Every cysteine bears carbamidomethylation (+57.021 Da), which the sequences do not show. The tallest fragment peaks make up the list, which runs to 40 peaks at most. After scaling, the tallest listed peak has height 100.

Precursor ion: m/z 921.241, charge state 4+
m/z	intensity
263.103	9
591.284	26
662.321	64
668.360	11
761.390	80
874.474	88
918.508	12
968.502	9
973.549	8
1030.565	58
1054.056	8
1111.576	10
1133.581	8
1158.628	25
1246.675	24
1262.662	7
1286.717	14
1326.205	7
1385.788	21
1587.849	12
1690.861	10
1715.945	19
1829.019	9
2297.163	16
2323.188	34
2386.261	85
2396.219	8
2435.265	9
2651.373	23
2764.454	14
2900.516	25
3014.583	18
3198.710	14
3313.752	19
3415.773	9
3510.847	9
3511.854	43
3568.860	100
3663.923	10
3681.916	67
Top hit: IGPTDALLHLSQITDDYLKSDVKQGVIVANQSSR (confidence 0.99)
Modified residues: none | Elemental formula: C160H265N45O54 | Intensity explained: 77% | Backbone bonds with an ion: 24 of 33 | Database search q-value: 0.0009 | Protein match: DNA-directed RNA polymerase subunit Rpo7 (rpoE', A0A060HG43) | Location: 107-140 | Taxon: Nitrososphaera viennensis | Measured neutral mass: 3680.935 Da
Fragment assignments:
591.28,y5
662.32,y6
761.39,y7
874.47,y8
973.55,y9
1030.57,y10
1158.63,y11
1286.72,y12
1385.79,y13
1587.85,y15
1715.95,y16
1829.02,y17
1054.06,y19++
1111.58,y20++
2323.19,y21
2651.37,y24
1326.21,y24++
2764.45,y25
3014.58,y27
3198.71,y29
3313.75,y30
3511.85,y32
3568.86,y33
668.36,b7
918.51,b9
1246.68,b12
1690.86,b16
2297.16,b21
2396.22,b22
1262.66,b23++

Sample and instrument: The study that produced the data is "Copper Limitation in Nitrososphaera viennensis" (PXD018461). Derived from Nitrososphaera viennensis EN76. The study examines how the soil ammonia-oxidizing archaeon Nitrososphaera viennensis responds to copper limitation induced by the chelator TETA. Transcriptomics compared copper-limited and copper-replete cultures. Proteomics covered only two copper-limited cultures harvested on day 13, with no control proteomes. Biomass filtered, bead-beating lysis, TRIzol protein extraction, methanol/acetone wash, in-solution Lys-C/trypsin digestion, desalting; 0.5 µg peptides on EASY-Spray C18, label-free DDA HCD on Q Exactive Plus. Experimental condition: strain: EN76; material: cells; treatment: copper limitation (TETA chelator); time: 13 days; extract: TRIzol protein extract. The proteins had been digested by trypsin. Data acquired on Q Exactive Plus. The peak lists were processed by MaxQuant, which moves fragments of known charge to their 1+ m/z.